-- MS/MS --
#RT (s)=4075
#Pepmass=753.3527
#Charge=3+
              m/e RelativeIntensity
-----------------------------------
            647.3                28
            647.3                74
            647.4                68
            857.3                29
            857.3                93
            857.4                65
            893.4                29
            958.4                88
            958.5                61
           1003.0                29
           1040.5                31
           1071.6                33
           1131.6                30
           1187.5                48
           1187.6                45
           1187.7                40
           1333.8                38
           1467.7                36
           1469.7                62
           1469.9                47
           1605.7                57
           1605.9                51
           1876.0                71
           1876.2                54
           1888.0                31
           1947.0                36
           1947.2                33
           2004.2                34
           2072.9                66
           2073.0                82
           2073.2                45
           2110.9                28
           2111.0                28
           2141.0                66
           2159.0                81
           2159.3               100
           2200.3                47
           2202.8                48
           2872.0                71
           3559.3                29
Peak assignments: y8 at 857.3; y9 +T at 958.4; y10 +L at 1071.6; y18 at 2073.0; b7 at 893.4; b8 +F at 1040.5; b9 +F at 1187.5
Shortlist:
- (cam)-KEQGYETFFLTGSDEHGQK	doubtful, 15%
- KEQGYE(cam)TFFLTGSDEHGQK	doubtful, 5%
- KE(cam)QGYETFFLTGSDEHGQK	doubtful, 5%
Precursor neutral mass: 2257.036 Da

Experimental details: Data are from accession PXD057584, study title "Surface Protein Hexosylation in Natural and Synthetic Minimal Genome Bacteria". The study covers Mycoplasmoides genitalium G37 and Mycoplasma mycoides subsp. capri str. GM12. Sample details: strain: JCVI-Syn3A; material: membrane-enriched cell fraction; genotype: synthetic minimal genome; medium: SP4 medium with 3 mg/mL maltose; time: stationary phase; extract: trypsin/Lys-C digest, C18 cleanup. Proteins were subjected to digestion with trypsin. Analysis was carried out on LTQ Orbitrap Velos Pro. Fragment m/z values are accurate only to about 0.5.